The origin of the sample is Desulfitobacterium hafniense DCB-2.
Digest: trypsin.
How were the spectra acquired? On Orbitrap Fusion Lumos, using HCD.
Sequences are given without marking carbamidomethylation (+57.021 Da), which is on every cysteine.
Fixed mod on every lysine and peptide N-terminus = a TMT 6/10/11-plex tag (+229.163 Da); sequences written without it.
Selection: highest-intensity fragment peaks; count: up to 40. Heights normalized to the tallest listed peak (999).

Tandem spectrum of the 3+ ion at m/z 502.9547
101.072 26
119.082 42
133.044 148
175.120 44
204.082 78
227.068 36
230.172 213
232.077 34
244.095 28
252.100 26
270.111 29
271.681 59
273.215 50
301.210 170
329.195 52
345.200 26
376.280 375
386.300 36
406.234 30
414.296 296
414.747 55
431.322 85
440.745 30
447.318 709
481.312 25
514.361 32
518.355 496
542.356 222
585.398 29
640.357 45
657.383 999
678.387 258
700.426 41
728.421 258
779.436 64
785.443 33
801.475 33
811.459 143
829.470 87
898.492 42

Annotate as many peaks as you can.
376.280,y1 +K
447.318,y2 +A
518.355,y3 +A
678.387,y4 +C
779.436,y5 +T
301.210,b1 +A
414.296,b2 +L
542.356,b3 +Q
657.383,b4 +D
728.421,b5 +A
829.470,b6 +T
640.357,b4-NH3
811.459,b6-H2O
273.215,a1
386.300,a2
514.361,a3
700.426,a5
801.475,a6
204.082,int(CA-CO)
232.077,int(CA)
244.095,int(QD)
101.072,immonium Q
133.044,immonium C(cam)
230.172,whole tag

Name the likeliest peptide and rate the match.
ALQDATCAAK - 99%